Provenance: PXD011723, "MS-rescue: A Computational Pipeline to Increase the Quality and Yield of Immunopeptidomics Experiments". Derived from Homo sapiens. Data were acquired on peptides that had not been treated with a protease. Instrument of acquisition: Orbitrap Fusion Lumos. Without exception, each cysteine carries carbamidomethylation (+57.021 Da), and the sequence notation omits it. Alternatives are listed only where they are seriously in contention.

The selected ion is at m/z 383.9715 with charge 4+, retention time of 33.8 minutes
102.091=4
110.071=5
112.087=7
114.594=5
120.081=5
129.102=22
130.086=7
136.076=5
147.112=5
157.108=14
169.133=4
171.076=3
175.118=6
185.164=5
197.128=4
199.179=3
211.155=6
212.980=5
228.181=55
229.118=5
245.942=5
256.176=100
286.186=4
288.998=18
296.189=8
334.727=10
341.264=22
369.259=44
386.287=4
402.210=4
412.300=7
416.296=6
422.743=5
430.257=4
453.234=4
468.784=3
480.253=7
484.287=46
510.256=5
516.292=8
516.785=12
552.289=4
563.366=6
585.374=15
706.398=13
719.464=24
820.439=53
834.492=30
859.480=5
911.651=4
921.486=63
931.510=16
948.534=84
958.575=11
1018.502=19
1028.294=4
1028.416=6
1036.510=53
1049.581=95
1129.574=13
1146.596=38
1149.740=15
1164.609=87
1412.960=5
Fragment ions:
y1: 147.112
y3: 416.296
y4: 563.366
y5: 719.464
y6: 834.492
y7: 948.534
y8: 1049.581
y9: 1164.609
b2: 256.176
b3: 369.259
b4: 484.287
y1-18: 129.102
y1-17: 130.086
y2-17: 286.186
y7-17: 931.510
y8-18^2: 516.292
y8-17^2: 516.785
y9-18: 1146.596
b2-17^2: 120.081
a2: 228.181
a3: 341.264
internal LD: 229.118
R-17 immonium: 112.087
Rank 1: RVLDTNDRFLRK - 99%
Modifications: none
Formula: C66H113N23O19
Theoretical neutral mass: 1531.8583 Da
Precursor neutral mass: 1531.857 Da
Order taken from the database: R1-V2, L10-R11